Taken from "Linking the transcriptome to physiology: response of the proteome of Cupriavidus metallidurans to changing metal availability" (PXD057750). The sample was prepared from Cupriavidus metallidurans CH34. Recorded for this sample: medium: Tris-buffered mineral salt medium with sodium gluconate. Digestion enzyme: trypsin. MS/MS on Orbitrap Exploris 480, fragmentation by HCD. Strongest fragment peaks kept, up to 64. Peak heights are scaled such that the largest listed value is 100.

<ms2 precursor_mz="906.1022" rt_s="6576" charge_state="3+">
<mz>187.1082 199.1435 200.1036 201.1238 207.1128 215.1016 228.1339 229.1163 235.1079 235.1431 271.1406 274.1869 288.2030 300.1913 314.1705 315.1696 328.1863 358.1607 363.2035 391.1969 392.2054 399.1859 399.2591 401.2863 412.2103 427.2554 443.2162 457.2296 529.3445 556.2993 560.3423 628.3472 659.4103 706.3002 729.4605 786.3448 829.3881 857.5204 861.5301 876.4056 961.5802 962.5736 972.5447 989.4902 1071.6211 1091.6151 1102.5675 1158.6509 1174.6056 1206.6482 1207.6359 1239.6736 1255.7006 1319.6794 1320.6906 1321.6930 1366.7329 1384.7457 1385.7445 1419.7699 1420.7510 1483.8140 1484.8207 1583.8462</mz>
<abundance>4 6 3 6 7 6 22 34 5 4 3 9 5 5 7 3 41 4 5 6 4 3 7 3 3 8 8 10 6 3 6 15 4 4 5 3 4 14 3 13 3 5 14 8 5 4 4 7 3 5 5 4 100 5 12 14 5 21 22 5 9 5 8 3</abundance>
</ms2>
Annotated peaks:
- b2, 200.1036
- b3, 271.1406
- y2, 274.1869
- y6, 706.3002
- b8, 829.3881
- y8, 876.4056
- y9, 989.4902
- y10, 1102.5675
ID: AQAMQEAVPVGEGGM[Oxidation]AAILGLSDDDVR
P(correct): 85%
Monoisotopic mass: 2715.2844 Da; Precursor error: +0.1 ppm; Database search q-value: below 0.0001; Protein: Malonyl CoA-acyl carrier protein transacylase (fabD, Q1LKM0); Location: 116-142; Measured neutral mass: 2715.285 Da; Residues whose order the peaks leave open: A1-Q2, M4-V8, P9-A17, G20-L21, S22-D25, V26-R27
Looks chimeric with: IDVVEPSVDQTVQILR, charge 2, m/z 906.00; its peaks: b2 229.1163, y2 288.2030, b3 328.1863, y3 401.2863, b4 427.2554, y4 529.3445, b5 556.2993, y6 729.4605, y7 857.5204, y8 972.5447, y9 1071.6211, y10 1158.6509, y11 1255.7006, y12 1384.7457, y13 1483.8140